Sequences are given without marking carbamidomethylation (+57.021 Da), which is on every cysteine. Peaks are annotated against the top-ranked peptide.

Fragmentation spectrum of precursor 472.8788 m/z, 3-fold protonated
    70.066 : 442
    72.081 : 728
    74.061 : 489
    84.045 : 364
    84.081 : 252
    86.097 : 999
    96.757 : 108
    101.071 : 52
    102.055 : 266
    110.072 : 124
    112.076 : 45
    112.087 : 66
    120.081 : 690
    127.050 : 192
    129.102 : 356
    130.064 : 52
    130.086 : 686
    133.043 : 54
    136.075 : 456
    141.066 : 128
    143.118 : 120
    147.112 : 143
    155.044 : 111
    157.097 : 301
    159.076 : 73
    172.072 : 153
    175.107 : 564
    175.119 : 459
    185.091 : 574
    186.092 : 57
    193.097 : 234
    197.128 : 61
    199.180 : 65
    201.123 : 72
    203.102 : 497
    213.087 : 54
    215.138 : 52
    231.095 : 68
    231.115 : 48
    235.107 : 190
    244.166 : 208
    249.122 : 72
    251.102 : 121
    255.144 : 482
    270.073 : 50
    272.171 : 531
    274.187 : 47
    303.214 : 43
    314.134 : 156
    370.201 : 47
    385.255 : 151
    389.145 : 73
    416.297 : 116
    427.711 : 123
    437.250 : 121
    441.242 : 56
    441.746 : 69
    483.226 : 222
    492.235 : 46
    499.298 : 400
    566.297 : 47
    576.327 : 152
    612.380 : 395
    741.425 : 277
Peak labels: 84.05 [imm(E-H2O)], 84.08 [imm(K-NH3)], 86.10 [imm(L/I)], 102.06 [imm(E)], 112.09 [imm(R-NH3)], 120.08 [imm(F)], 133.04 [imm(C(cam))], 136.08 [imm(Y)], 155.04 [b2-NH3+], 172.07 [b2+], 175.12 [y1+], 270.07 [b3-NH3+], 303.21 [y2+], 370.20 [y5++], 416.30 [y3+], 427.71 [y6++], 483.23 [y7-H2O++], 492.24 [y7++], 576.33 [y4+]
Rank 1: GNDFEDYCLKR (99%)
Modifications: only the fixed ones | Molecular formula: C60H89N17O21S | Calculated mass: 1415.6140 Da | Precursor mass error: +0.4 ppm | Explained intensity: 32% | Bond coverage: 8 of 10 | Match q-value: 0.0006 | Neutral mass: 1415.615 Da
Another precursor seems to contribute: TTEINIPR (2+), giving 203.10 [b2+], 272.17 [y2+], 385.26 [y3+], 499.30 [y4+], 612.38 [y5+], 741.43 [y6+]

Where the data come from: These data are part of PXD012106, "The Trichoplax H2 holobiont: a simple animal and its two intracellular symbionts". Origin (species): Trichoplax sp. H2. Conditions of this sample: material: whole animals. Enzymatic digestion was performed using trypsin. How were the spectra acquired? On Q Exactive, using HCD.